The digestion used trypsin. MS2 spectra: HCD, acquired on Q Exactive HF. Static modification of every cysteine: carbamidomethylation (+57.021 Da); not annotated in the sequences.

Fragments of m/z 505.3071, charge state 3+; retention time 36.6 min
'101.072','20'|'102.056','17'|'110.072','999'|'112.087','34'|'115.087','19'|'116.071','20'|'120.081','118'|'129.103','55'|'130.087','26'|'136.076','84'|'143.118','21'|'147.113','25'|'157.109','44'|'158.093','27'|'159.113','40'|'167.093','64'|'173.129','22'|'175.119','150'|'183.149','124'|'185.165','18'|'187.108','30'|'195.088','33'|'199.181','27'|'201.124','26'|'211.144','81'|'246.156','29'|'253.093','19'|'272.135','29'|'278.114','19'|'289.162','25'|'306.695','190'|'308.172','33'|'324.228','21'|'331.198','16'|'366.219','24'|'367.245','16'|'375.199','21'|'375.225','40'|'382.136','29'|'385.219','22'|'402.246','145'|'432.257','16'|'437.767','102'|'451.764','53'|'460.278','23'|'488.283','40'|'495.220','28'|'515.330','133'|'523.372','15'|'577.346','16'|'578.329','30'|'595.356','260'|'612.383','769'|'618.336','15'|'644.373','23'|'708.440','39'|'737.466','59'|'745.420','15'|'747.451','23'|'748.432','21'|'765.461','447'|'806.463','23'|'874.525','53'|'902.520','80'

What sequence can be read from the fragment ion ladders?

With a charge of 3+, the precursor at m/z 505.3071 amounts to 1512.899 Da as a neutral molecule.

y series, C-terminal residue first, counted from water plus a proton (19.018):
y1 175.119: +156.101 = R
y2 289.162: +114.043 = N
y3 402.246: +113.084 = L/I
y4 515.330: +113.084 = L/I
y5 612.383: +97.053 = P
y7 806.463: +194.080 = a gap, perhaps G + H
Whole peptide (MH+) minus the last y ion: 707.44 = an unread stretch

Start at 1.007 (a proton) and follow the b series from the N-terminus:
b? 367.245: +366.238 = an unread stretch
b? 595.356: +228.111 = a gap, perhaps D + L/I, or E + V, or M + P
b? 708.440: +113.084 = L/I
b? 765.461: +57.021 = G
b? 902.520: +137.059 = H

Partial sequence: [366.238 Da][228.111 Da]LGHPLLNR. I and L are not distinguished.

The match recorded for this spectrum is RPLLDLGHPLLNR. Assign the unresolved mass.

366.238 = RPL (calculated 366.238)
228.111 = LD (calculated 228.111)
Peptide mass: 1512.889 Da (calculated).

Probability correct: 0.99
Peak identities: imm(H) 110.072, y5 612.383, b7 765.461, b5 595.356, y5++ 306.695, y1 175.119, y3 402.246, y4 515.330, PL-CO internal 183.149, PL internal 211.144, b8 902.520, GH-CO internal 167.093, a7 737.466, b8++ 451.764, a8 874.525, y1-H2O 157.109, y6++ 375.225, b6 708.440, imm(R-NH3) 112.087, GH internal 195.088, LGH internal 308.172, b5-NH3 578.329, y2-NH3 272.135, y1-NH3 158.093, y2 289.162, y7 806.463, b7-H2O 747.451, y8++ 460.278, y3-NH3 385.219, b7-NH3 748.432, PLL internal 324.228, b5-H2O 577.346, b3 367.245